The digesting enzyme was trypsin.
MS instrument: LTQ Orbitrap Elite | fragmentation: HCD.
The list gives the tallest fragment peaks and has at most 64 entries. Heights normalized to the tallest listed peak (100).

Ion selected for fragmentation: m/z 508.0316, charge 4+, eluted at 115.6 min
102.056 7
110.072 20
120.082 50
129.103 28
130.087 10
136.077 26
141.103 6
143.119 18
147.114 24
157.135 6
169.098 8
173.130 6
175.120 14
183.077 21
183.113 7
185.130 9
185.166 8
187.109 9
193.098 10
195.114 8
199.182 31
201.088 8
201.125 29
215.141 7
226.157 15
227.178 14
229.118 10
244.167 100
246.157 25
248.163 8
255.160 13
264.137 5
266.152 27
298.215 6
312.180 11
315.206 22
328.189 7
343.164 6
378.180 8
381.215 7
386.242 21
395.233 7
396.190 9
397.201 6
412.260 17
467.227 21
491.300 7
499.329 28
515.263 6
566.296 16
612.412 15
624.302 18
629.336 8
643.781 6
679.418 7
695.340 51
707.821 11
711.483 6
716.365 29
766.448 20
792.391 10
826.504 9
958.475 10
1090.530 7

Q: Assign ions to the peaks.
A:
  102.056 E immonium
  110.072 H immonium
  129.103 y1-H2O
  130.087 y1-NH3
  141.103 internal AP-CO
  147.114 y1
  157.135 internal LA-CO
  169.098 internal AP
  185.130 internal LA
  195.114 internal PP
  199.182 internal IL-CO
  201.125 a2
  215.141 internal LT
  226.157 y2-H2O
  227.178 internal IL
  229.118 b2
  244.167 y2
  298.215 internal ILA
  315.206 y3
  328.189 internal IDV
  343.164 internal NID
  386.242 y4
  396.190 internal PPSN
  467.227 b4
  499.329 y5
  566.296 b5
  612.412 y6
  624.302 internal PPSNID
  695.340 b6
  711.483 y7
  792.391 b7
  826.504 y8
  958.475 b9-H2O
  1090.530 b10

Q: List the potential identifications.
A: DLTHVEPPSNIDVILAAPK
Posterior probability: 99%

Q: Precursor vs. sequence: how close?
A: The error is +4.0 ppm relative to the theoretical m/z of 508.0296.

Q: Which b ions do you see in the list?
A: b2, b4, b5, b6, b7 and b10.

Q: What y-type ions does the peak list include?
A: y1, y2, y3, y4, y5, y6, y7 and y8.